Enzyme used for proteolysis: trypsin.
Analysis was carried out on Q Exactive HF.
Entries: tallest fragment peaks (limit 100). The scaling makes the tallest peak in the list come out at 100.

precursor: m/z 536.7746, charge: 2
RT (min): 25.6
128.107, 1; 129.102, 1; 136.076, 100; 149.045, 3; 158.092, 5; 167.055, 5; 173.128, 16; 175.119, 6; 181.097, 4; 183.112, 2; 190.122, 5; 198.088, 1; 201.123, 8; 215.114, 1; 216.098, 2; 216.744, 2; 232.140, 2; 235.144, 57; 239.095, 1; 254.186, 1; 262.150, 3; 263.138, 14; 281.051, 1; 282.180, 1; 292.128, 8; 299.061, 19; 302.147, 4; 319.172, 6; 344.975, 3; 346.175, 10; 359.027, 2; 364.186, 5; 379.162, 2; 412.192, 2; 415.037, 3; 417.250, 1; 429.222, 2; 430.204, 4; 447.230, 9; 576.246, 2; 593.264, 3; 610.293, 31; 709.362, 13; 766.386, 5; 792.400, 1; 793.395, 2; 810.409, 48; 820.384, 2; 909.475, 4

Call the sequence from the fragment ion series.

From precursor m/z 536.7746 and charge 2+, the neutral mass comes to 1071.535 Da.

y ladder from the C-terminus, baseline water + proton = 19.018:
y1 175.119: +156.101 = R
y2 232.140: +57.021 = G
y3 319.172: +87.032 = S
y4 447.230: +128.058 = Q
y5 610.293: +163.063 = Y
y6 709.362: +99.069 = V
y7 810.409: +101.047 = T
y8 909.475: +99.066 = V
The whole peptide (MH+) lies 163.07 above the last y ion, matching Y

b ions: N-terminus first, starting mass one proton (1.007):
b2 263.138: +262.131 = a gap consistent with V + Y
b3 364.186: +101.048 = T

Match = YVTVYQSGR, mass (calc.) = 1071.535 Da.

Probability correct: 99%
Labelled peaks: 175.119 y1; 232.140 y2; 319.172 y3; 447.230 y4; 610.293 y5; 709.362 y6; 810.409 y7; 909.475 y8; 263.138 b2; 364.186 b3; 158.092 y1-NH3; 215.114 y2-NH3; 302.147 y3-NH3; 429.222 y4-H2O; 430.204 y4-NH3; 593.264 y5-NH3; 792.400 y7-H2O; 346.175 b3-H2O; 235.144 a2; 173.128 int. VT-CO; 183.112 int. VT-H2O; 198.088 int. QS-H2O; 201.123 int. VT; 216.098 int. QS; 292.128 int. YQ; 379.162 int. YQS; 136.076 imm. Y